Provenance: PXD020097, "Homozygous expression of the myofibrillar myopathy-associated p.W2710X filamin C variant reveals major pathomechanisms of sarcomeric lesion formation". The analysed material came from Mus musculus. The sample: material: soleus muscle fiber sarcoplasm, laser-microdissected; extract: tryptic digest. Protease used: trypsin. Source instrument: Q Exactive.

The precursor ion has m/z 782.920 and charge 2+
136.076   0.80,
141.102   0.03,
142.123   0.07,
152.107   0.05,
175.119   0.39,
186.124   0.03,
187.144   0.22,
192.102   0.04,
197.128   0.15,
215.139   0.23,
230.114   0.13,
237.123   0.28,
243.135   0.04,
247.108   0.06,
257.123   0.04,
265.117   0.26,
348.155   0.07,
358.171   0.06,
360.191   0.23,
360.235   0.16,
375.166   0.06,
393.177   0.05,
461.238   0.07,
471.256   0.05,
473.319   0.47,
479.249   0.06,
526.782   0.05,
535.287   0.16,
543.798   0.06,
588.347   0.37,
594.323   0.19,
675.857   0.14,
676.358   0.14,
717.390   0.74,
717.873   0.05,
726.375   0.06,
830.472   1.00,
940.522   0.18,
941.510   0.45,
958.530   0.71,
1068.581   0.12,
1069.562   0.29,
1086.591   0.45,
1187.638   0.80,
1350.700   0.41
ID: LTYTQQLEDLK(cam)R 0.90
Modified residues: carbamidomethylation on K11; Elemental formula: C68H113N19O23; Backbone bonds with an ion: 11 of 11; Precursor neutral mass: 1563.825 Da; Order taken from the database: none
Peak labels: immonium Y 136.076 | y1 175.119 | a2 187.144 | b2-H2O 197.128 | b2 215.139 | internal-TQ 230.114 | internal-TY-CO 237.123 | internal-LE 243.135 | internal-TY-H2O 247.108 | internal-QQ 257.123 | internal-TY 265.117 | internal-TQQ 358.171 | b3-H2O 360.191 | y2 360.235 | internal-YTQ-H2O 375.166 | internal-YTQ 393.177 | b4-H2O 461.238 | y7-NH3^2 471.256 | y3 473.319 | b4 479.249 | y8-NH3^2 535.287 | y8^2 543.798 | y4 588.347 | y9^2 594.323 | y10^2 675.857 | y10^2 M+1 676.358 | y5 717.390 | y11^2 726.375 | y6 830.472 | y7-H2O 940.522 | y7-NH3 941.510 | y7 958.530 | y8-H2O 1068.581 | y8-NH3 1069.562 | y8 1086.591 | y9 1187.638 | y10 1350.700